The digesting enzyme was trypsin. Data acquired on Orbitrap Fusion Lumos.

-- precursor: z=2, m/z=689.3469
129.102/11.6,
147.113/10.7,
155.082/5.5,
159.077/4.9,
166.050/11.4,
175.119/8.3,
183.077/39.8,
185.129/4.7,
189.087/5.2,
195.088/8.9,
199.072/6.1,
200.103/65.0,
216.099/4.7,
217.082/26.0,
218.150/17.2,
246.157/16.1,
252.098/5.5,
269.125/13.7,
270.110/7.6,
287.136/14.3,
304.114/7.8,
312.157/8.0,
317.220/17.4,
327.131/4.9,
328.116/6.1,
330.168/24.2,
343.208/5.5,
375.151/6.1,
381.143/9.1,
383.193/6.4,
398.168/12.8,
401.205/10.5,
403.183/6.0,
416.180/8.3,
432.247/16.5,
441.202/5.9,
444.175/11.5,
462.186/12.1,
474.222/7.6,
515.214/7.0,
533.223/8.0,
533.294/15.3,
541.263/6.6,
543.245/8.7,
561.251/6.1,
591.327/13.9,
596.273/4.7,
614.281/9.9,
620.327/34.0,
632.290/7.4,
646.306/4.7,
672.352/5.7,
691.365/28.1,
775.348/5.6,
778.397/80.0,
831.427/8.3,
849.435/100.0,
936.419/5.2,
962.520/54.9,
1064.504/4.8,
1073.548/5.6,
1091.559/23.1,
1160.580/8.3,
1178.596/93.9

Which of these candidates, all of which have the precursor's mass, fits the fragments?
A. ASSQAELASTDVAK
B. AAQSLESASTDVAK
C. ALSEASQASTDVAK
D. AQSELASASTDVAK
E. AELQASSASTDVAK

Candidate D, AQSELASASTDVAK.

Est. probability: 0.99
Peak assignments: y1-H2O (129.102), y1 (147.113), internal-AS (159.077), b2-NH3 (183.077), internal-LA (185.129), internal-ST (189.087), internal-SE-H2O (199.072), b2 (200.103), internal-QS (216.099), internal-SE (217.082), y2 (218.150), b3-H2O (269.125), b3-NH3 (270.110), b3 (287.136), internal-STD (304.114), internal-SEL-H2O (312.157), y3 (317.220), internal-SEL (330.168), internal-ASTD (375.151), b4-H2O (398.168), internal-SELA (401.205), internal-STDV (403.183), b4 (416.180), y4 (432.247), y5 (533.294), y6 (620.327), y7 (691.365), y8 (778.397), y9-H2O (831.427), y9 (849.435), y10 (962.520), y11-H2O (1073.548), y11 (1091.559), y12-H2O (1160.580), y12 (1178.596)